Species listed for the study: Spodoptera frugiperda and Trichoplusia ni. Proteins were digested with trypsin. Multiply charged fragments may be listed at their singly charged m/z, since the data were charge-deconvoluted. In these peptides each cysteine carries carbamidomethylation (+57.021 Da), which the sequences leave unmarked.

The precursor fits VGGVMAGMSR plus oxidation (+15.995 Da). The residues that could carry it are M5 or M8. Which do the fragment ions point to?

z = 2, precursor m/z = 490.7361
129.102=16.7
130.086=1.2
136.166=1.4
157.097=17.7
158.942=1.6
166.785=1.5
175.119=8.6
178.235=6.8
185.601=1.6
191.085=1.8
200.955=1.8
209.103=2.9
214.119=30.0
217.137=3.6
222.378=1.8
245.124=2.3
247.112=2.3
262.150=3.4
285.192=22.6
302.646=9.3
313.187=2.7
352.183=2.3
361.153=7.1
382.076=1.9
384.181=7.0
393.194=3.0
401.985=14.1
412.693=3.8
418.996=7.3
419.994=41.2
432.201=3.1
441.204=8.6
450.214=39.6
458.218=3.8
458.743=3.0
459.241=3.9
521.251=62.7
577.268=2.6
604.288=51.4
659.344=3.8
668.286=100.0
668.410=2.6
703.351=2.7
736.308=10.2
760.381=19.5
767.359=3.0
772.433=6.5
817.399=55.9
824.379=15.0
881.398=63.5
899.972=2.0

The ions y3 at 393.194, y4 at 450.214 and y5 at 521.251 fit M5 and not M8. The modification lies on M5, hence VGGVM[Oxidation]AGMSR.

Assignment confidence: very high, 99%
Assigned peaks:
* 175.119 = y1 +R
* 262.150 = y2 +S
* 393.194 = y3 +M
* 450.214 = y4 +G
* 521.251 = y5 +A
* 668.286 = y6 +M[Oxidation]
* 767.359 = y7 +V
* 384.181 = y7(2+)
* 824.379 = y8 +G
* 412.693 = y8(2+)
* 881.398 = y9 +G
* 441.204 = y9(2+)
* 157.097 = b2 +VG
* 214.119 = b3 +G
* 313.187 = b4 +V
* 245.124 = y2-17
* 432.201 = y4-18
* 604.288 = y6-64
* 703.351 = y7-64
* 352.183 = y7-64(2+)
* 760.381 = y8-64
* 817.399 = y9-64
* 129.102 = a2
* 285.192 = a4
* 247.112 = int. VM[Oxidation]
* 361.153 = int. GGVM[Oxidation]